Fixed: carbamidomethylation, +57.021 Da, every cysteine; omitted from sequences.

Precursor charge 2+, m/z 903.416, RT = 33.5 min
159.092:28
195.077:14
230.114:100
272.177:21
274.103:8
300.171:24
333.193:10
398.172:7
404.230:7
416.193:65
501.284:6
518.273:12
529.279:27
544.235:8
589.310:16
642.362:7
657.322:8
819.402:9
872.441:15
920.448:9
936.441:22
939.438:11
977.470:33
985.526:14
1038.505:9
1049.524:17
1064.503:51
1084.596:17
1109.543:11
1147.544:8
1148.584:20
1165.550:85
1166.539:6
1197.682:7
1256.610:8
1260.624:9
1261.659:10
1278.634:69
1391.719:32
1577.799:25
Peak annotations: {"y7+": 939.438, "y8+": 1038.505, "y9+": 1109.543, "y10+": 1256.610}
Best match: FGSEEFAVNEYNIMR (0.90)
PTMs: none
Calculated mass: 1804.8090 Da
Backbone bonds with an ion: 4 of 14
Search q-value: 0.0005
Measured neutral mass: 1804.817 Da
Residues the ladder does not order: F1-E5, N9-R15
Apparently also in the isolation window: TGDAAQIVIGAGINM[Oxidation]AMR [z=2] - b3+ 274.103, b6+ 544.235, b7+ 657.322, y9+ 936.441, y10+ 1049.524, y11+ 1148.584

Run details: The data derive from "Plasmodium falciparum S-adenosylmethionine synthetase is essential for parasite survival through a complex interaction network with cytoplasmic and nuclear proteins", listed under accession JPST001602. Sample details: organism: Plasmodium falciparum; strain: NF54; extract: streptavidin pull-down of biotinylated proteins; method: nanoLC-MS/MS Orbitrap Exploris 480 DDA positive mode. Digested with trypsin. Peptides were fragmented with HCD.